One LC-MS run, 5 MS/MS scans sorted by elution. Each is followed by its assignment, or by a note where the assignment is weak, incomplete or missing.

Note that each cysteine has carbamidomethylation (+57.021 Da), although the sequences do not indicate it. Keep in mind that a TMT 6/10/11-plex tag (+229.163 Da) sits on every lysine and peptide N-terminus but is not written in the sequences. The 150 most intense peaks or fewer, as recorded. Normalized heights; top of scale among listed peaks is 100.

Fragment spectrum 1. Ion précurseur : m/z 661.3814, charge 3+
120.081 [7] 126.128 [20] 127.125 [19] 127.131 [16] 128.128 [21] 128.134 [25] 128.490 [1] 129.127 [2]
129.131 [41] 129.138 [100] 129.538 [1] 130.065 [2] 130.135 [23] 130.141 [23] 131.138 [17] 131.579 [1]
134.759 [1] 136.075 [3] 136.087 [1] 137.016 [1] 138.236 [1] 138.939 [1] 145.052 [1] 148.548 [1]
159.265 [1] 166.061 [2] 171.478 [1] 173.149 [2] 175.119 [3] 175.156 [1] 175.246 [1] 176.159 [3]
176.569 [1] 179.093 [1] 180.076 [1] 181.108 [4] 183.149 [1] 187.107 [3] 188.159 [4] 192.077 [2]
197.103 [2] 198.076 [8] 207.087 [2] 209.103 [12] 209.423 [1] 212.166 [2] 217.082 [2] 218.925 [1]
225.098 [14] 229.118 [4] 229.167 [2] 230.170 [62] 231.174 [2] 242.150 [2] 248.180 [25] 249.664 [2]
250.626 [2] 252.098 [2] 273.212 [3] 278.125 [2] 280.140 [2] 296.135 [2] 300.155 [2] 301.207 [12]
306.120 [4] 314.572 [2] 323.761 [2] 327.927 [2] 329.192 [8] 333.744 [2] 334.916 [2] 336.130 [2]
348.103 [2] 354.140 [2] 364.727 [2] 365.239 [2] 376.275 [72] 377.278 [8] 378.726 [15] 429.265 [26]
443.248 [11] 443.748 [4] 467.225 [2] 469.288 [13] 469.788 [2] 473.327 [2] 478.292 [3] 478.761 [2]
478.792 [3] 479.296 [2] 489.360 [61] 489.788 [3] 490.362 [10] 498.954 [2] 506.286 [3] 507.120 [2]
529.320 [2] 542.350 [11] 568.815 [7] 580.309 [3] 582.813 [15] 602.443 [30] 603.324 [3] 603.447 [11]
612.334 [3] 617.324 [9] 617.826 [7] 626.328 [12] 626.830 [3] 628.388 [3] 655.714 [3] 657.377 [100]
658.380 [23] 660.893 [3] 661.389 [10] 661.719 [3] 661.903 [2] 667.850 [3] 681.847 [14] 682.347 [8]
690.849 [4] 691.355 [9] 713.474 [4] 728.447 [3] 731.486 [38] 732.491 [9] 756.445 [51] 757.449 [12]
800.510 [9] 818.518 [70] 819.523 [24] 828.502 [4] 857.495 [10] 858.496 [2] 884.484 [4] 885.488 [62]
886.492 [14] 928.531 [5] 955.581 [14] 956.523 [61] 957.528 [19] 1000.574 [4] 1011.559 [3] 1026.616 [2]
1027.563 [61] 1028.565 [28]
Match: AQLDVEAAHSEILK [high, 99%]
Molecular formula: C82[13C]8H150N20[15N]2O27
Matched intensity: 86%
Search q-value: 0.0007
Source protein: Syntaxin-5 (STX5, Q13190)
Protein positions: 311-324
Assigned peaks: 126.13 tag reporter, 127.13 tag reporter, 127.13 tag reporter, 128.13 tag reporter, 128.13 tag reporter, 129.13 tag reporter, 129.13 tag reporter, 129.14 tag reporter, 130.14 tag reporter, 130.14 tag reporter, 131.14 tag reporter, 181.11 AH-28 internal, 197.10 HS-28 internal, 207.09 HS-18 internal, 209.10 AH internal, 217.08 SE internal, 225.10 HS internal, 229.12 LD internal, 230.17 tag ion, 231.17 tag ion iso1, 242.15 QL internal, 273.21 a1, 278.13 AHS-18 internal, 280.14 AAH internal, 296.14 AHS internal, 300.16 VEA internal, 301.21 b1, 336.13 HSE-18 internal, 354.14 HSE internal, 376.28 y1, 377.28 y1 iso1, 429.27 b2, 443.25 SEIL internal, 467.23 HSEI internal, 469.29 y6-18(2+), 469.79 y6-18(2+) iso1, 478.29 y6(2+), 478.79 y6(2+) iso1, 479.30 y6(2+) iso2, 489.36 y2, 490.36 y2 iso1, 542.35 b3, 582.81 b9(2+), 602.44 y3, 603.45 y3 iso1, 617.32 b10-18(2+), 617.83 b10-18(2+) iso1, 626.33 b10(2+), 626.83 b10(2+) iso1, 657.38 b4, 658.38 b4 iso1, 681.85 b11-18(2+), 682.35 b11-18(2+) iso1, 690.85 b11(2+), 713.47 y4-18, 728.45 a5, 731.49 y4, 732.49 y4 iso1, 756.45 b5, 757.45 b5 iso1, 800.51 y5-18, 818.52 y5, 819.52 y5 iso1, 857.50 a6, 858.50 a6 iso1, 885.49 b6, 886.49 b6 iso1, 928.53 a7, 955.58 y6, 956.52 b7, 957.53 b7 iso1, 1026.62 y7, 1027.56 b8, 1028.57 b8 iso1

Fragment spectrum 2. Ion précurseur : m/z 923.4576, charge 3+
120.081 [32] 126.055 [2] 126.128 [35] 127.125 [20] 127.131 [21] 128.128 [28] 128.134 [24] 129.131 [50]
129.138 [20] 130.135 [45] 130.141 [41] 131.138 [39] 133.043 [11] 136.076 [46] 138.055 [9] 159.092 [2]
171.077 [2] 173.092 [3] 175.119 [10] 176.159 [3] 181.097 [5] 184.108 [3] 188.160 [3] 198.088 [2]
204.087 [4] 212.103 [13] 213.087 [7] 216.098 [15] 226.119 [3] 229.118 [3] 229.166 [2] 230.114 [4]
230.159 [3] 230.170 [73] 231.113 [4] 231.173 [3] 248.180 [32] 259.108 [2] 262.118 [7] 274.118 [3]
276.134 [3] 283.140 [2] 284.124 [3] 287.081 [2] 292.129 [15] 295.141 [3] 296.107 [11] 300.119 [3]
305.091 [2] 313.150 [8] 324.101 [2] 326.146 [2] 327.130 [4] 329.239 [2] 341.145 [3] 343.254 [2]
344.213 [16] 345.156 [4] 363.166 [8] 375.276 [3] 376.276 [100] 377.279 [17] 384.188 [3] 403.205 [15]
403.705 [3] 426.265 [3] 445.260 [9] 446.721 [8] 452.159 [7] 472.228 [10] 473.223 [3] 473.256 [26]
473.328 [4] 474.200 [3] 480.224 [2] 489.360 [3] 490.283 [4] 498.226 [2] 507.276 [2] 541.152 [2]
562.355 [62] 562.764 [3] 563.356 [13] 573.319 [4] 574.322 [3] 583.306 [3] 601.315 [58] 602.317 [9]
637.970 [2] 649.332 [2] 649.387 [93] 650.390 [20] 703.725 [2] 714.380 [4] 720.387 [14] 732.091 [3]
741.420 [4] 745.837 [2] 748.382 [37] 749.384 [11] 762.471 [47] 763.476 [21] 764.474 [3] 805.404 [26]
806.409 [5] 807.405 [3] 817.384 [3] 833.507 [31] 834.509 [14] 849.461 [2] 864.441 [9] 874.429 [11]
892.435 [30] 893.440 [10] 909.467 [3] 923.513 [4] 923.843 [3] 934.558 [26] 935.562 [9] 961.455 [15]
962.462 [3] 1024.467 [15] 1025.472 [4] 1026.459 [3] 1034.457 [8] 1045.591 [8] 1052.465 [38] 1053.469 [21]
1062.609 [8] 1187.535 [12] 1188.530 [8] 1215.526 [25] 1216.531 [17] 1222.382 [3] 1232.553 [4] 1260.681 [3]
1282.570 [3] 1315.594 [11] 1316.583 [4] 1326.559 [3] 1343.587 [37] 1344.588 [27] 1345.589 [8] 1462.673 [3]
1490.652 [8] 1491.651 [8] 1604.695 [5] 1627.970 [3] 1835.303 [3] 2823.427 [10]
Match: NEQFGSCYQFNTQTALSWK with an M+1 precursor [high, 99%]
Molecular formula: C118[13C]8H185N29[15N]2O37S
Matched intensity: 84%
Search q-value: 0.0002
Source protein: Lymphocyte antigen 75 (LY75, O60449)
Protein positions: 223-241
Assigned peaks: 120.08 imm F, 126.13 tag reporter, 127.13 tag reporter, 127.13 tag reporter, 128.13 tag reporter, 128.13 tag reporter, 129.13 tag reporter, 129.14 tag reporter, 130.14 tag reporter, 130.14 tag reporter, 131.14 tag reporter, 133.04 imm C(cam), 136.08 imm Y, 159.09 imm W, 173.09 TA internal, 198.09 NT-18 internal, 212.10 TQ-18 internal, 216.10 NT internal, 230.11 TQ internal, 230.17 tag ion, 231.17 tag ion iso1, 262.12 FN internal, 274.12 SW internal, 276.13 QF internal, 287.08 GSC-18 internal, 292.13 YQ internal, 296.11 CY-28 internal, 305.09 GSC internal, 324.10 CY internal, 344.21 b1, 345.16 FNT-18 internal, 363.17 FNT internal, 376.28 y1, 377.28 y1 iso1, 445.26 a2, 452.16 CYQ internal, 473.26 b2, 562.36 y2, 563.36 y2 iso1, 573.32 a3, 574.32 a3 iso1, 583.31 b3-18, 601.32 b3, 602.32 b3 iso1, 649.39 y3, 650.39 y3 iso1, 720.39 a4, 748.38 b4, 749.38 b4 iso1, 762.47 y4, 763.48 y4 iso1, 764.47 y4 iso2, 805.40 b5, 806.41 b5 iso1, 833.51 y5, 834.51 y5 iso1, 864.44 a6, 874.43 b6-18, 892.44 b6, 893.44 b6 iso1, 934.56 y6, 935.56 y6 iso1, 1024.47 a7, 1025.47 a7 iso1, 1034.46 b7-18, 1045.59 y7-17, 1052.47 b7, 1053.47 b7 iso1, 1062.61 y7, 1187.54 a8, 1188.53 a8 iso1, 1215.53 b8, 1216.53 b8 iso1, 1260.68 y9-17, 1315.59 a9, 1326.56 b9-17, 1343.59 b9, 1344.59 b9 iso1, 1345.59 b9 iso2, 1490.65 b10, 1491.65 b10 iso1, 1604.70 b11

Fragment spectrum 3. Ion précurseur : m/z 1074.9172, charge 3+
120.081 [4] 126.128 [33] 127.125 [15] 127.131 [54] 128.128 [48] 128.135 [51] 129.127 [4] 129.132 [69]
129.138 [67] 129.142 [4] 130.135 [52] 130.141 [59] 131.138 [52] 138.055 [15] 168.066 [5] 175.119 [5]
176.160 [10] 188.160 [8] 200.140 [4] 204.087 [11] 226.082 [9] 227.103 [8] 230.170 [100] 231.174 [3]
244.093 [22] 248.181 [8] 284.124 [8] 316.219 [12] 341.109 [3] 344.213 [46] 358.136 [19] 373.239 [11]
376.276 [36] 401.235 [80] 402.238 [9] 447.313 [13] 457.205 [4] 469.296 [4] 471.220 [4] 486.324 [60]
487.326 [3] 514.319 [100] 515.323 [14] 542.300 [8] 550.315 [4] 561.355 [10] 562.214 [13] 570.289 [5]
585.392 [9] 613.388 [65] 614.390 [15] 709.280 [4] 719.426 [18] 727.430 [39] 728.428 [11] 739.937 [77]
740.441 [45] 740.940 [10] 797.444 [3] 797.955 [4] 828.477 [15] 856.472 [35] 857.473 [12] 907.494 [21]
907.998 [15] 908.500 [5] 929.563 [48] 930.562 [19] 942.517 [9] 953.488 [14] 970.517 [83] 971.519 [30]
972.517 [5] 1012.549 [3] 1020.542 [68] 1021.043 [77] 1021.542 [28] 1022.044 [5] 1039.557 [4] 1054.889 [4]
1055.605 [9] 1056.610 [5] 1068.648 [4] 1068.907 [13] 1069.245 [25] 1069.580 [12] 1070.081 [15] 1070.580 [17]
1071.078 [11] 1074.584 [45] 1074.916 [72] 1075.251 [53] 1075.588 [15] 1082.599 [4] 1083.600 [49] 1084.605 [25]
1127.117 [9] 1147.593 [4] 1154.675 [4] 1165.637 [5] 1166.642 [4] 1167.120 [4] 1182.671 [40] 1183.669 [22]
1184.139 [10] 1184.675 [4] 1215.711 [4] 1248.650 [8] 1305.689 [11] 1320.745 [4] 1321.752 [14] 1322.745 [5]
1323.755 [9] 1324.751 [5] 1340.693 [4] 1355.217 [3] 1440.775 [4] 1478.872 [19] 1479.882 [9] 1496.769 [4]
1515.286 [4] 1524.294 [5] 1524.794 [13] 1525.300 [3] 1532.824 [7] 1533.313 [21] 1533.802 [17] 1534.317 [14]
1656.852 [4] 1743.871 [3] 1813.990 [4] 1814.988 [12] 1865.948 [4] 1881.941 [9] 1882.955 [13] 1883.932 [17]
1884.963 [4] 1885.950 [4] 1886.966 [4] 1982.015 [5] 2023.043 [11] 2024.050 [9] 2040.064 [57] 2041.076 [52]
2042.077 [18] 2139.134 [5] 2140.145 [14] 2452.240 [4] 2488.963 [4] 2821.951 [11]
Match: NGIVNENIVPEGYDFVFRPISANAK with an M+1 precursor [high, 99%]
Molecular formula: C141[13C]8H231N35[15N]2O42
Matched intensity: 86%
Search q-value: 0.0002
Source protein: Intermembrane lipid transfer protein VPS13A (VPS13A, Q96RL7)
Protein positions: 237-261
Assigned peaks: 120.08 imm F, 126.13 tag reporter, 127.13 tag reporter, 127.13 tag reporter, 128.13 tag reporter, 128.14 tag reporter, 129.13 tag reporter, 129.13 tag reporter, 129.14 tag reporter, 129.14 tag reporter, 130.14 tag reporter, 130.14 tag reporter, 131.14 tag reporter, 226.08 NE-18 internal, 227.10 PE internal, 230.17 tag ion, 231.17 tag ion iso1, 244.09 NE internal, 284.12 PEG internal, 316.22 a1, 344.21 b1, 358.14 NEN internal, 373.24 a2, 376.28 y1, 401.24 b2, 402.24 b2 iso1, 447.31 y2, 457.21 VNEN internal, 471.22 NENI internal, 486.32 a3, 487.33 a3 iso1, 514.32 b3, 515.32 b3 iso1, 550.32 FVFR internal, 561.36 y3, 562.21 PEGYD internal, 585.39 a4, 613.39 b4, 614.39 b4 iso1, 709.28 PEGYDF internal, 719.43 y5, 727.43 b5, 728.43 b5 iso1, 739.94 y11(2+), 740.44 y11(2+) iso1, 740.94 y11(2+) iso2, 797.44 y12(2+), 828.48 a6, 856.47 b6, 857.47 b6 iso1, 907.49 y14(2+), 908.00 y14(2+) iso1, 908.50 y14(2+) iso2, 929.56 y7, 930.56 y7 iso1, 942.52 a7, 953.49 b7-17, 970.52 b7, 971.52 b7 iso1, 972.52 b7 iso2, 1020.54 y16(2+), 1021.04 y16(2+) iso1, 1021.54 y16(2+) iso2, 1022.04 y16(2+) iso3, 1055.61 a8, 1056.61 a8 iso1, 1068.91 p-17(3+), 1069.25 p-17(3+) iso1, 1069.58 p-17(3+) iso2, 1074.58 p(3+), 1074.92 p(3+) iso1, 1075.25 p(3+) iso2, 1075.59 p(3+) iso3, 1083.60 b8, 1084.61 b8 iso1, 1154.68 a9, 1165.64 b9-17, 1166.64 b9-17 iso1, 1182.67 b9, 1183.67 b9 iso1, 1184.68 b9 iso2, 1215.71 y9-17, 1478.87 y11, 1479.88 y11 iso1, 1743.87 b14, 1813.99 y14, 1814.99 y14 iso1, 2023.04 y16-17, 2024.05 y16-17 iso1, 2040.06 y16, 2041.08 y16 iso1, 2042.08 y16 iso2, 2139.13 y17, 2140.15 y17 iso1

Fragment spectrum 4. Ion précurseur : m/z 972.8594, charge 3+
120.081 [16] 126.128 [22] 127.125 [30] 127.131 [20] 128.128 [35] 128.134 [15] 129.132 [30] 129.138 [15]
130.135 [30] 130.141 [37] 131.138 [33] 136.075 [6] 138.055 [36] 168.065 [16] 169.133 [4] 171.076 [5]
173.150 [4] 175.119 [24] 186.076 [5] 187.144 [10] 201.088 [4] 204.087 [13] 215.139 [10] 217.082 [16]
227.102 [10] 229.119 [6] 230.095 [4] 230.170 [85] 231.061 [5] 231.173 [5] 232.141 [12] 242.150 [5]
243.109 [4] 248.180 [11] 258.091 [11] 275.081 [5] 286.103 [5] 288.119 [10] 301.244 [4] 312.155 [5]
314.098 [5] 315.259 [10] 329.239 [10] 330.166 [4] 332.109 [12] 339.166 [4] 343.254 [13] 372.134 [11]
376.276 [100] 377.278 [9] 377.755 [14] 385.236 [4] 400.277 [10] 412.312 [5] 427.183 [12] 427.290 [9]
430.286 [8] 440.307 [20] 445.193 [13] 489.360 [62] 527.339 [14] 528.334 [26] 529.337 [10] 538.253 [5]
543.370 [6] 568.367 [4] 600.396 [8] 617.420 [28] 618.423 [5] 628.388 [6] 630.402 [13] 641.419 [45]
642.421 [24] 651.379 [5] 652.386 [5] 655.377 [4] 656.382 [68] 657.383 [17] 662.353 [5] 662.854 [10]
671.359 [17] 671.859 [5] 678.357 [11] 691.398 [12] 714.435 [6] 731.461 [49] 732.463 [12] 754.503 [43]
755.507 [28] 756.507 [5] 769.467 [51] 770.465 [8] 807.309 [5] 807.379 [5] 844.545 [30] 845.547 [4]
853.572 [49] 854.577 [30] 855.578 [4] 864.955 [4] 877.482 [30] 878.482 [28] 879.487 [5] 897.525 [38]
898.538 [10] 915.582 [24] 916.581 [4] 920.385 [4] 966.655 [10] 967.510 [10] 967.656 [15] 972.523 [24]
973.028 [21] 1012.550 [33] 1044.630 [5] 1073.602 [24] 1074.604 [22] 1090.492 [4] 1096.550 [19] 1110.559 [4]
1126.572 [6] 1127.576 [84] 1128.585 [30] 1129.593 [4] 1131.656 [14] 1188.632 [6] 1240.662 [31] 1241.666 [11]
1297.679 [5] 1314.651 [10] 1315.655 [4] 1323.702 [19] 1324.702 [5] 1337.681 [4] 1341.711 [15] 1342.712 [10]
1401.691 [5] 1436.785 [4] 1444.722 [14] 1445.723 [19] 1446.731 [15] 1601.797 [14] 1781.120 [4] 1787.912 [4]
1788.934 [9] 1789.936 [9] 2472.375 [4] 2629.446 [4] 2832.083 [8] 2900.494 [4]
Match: VAQLIVIASDETPCNPVPESYLIR with an M+3 precursor [medium, 80%]; or VAQLIVIASDETPCN[+0.9840]PVPESYLIR with an M+2 precursor [very low, 15%]
Deamidation and a 13C precursor both add about 1 Da.
Source protein: Cartilage intermediate layer protein 1 (CILP, O75339)
Protein positions: 389-412
Assigned peaks (top candidate): 126.13 tag reporter, 127.13 tag reporter, 127.13 tag reporter, 128.13 tag reporter, 128.13 tag reporter, 129.13 tag reporter, 129.14 tag reporter, 130.14 tag reporter, 130.14 tag reporter, 131.14 tag reporter, 136.08 imm Y, 175.12 y1, 230.17 tag ion, 231.17 tag ion iso1, 301.24 a1, 329.24 b1, 400.28 b2, 528.33 b3, 529.34 b3 iso1, 641.42 b4, 642.42 b4 iso1, 651.38 y5, 652.39 y5 iso1, 754.50 b5, 755.51 b5 iso1, 756.51 b5 iso2, 853.57 b6, 854.58 b6 iso1, 855.58 b6 iso2, 877.48 y7, 878.48 y7 iso1, 879.49 y7 iso2, 966.66 b7, 967.66 b7 iso1, 1073.60 y9, 1074.60 y9 iso1, 1444.72 y12, 1445.72 y12 iso1, 1446.73 y12 iso2

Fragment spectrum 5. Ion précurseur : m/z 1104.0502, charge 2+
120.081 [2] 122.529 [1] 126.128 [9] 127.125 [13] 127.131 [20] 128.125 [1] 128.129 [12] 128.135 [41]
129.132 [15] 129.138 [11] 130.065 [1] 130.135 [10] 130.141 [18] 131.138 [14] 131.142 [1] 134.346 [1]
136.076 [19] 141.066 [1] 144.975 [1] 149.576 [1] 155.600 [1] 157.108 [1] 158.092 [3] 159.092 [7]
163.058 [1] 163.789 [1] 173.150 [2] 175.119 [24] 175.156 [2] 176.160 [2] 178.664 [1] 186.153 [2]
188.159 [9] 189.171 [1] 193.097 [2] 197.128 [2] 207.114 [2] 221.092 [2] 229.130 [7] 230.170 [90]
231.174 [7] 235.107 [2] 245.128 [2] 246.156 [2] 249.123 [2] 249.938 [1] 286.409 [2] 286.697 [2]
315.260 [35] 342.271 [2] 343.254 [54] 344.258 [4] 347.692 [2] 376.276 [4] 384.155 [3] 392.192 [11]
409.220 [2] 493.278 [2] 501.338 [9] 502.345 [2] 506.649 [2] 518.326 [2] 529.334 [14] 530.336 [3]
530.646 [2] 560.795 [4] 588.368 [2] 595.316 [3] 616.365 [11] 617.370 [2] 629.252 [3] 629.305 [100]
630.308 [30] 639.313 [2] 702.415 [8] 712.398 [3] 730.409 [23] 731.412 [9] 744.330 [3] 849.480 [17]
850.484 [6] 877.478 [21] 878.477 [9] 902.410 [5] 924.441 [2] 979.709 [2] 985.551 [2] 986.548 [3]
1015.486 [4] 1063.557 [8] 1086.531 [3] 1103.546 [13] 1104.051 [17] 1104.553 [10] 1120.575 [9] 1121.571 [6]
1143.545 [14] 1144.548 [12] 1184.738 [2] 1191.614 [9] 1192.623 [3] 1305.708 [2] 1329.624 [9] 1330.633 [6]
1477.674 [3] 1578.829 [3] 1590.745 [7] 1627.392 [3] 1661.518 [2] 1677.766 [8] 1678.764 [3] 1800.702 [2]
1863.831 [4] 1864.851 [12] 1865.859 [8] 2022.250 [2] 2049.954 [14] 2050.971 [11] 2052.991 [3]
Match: LWSNFWGALSADGYYAR with an M+1 precursor [high, 99%]
Molecular formula: C102[13C]4H145N24[15N]O27
Matched intensity: 85%
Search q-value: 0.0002
Source protein: Procollagen-lysine,2-oxoglutarate 5-dioxygenase 1 (PLOD1, Q02809)
Protein positions: 414-430
Assigned peaks: 120.08 imm F, 126.13 tag reporter, 127.13 tag reporter, 127.13 tag reporter, 128.13 tag reporter, 128.13 tag reporter, 128.14 tag reporter, 129.13 tag reporter, 129.14 tag reporter, 130.14 tag reporter, 130.14 tag reporter, 131.14 tag reporter, 131.14 tag reporter, 136.08 imm Y, 157.11 y1-18, 158.09 y1-17, 159.09 imm W, 175.12 y1, 193.10 GY-28 internal, 207.11 YA-28 internal, 221.09 GY internal, 229.13 y2-17, 230.17 tag ion, 231.17 tag ion iso1, 235.11 YA internal, 246.16 y2, 315.26 a1, 343.25 b1, 344.26 b1 iso1, 384.16 GYY internal, 392.19 y3-17, 409.22 y3, 501.34 a2, 502.35 a2 iso1, 529.33 b2, 530.34 b2 iso1, 588.37 a3, 616.37 b3, 617.37 b3 iso1, 629.31 y5, 630.31 y5 iso1, 702.42 a4, 712.40 b4-18, 730.41 b4, 731.41 b4 iso1, 744.33 y6, 849.48 a5, 850.48 a5 iso1, 877.48 b5, 878.48 b5 iso1, 1015.49 y9, 1063.56 b6, 1086.53 y10, 1103.55 p(2+), 1104.05 p(2+) iso1, 1104.55 p(2+) iso2, 1120.58 b7, 1121.57 b7 iso1, 1143.55 y11, 1144.55 y11 iso1, 1191.61 b8, 1192.62 b8 iso1, 1329.62 y12, 1330.63 y12 iso1, 1590.75 y14, 1677.77 y15, 1678.76 y15 iso1, 1863.83 y16

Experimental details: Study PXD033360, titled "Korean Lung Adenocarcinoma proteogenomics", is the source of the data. The sample under study is from Homo sapiens. Experimental condition: material: lung tissue; clinical group: never-smoker lung adenocarcinoma without EGFR or ALK alteration; extract: tryptic peptides, high-pH reversed-phase fraction, global proteome; fraction: 6. Proteolytic enzyme: trypsin. MS instrument: Q Exactive | fragmentation: HCD.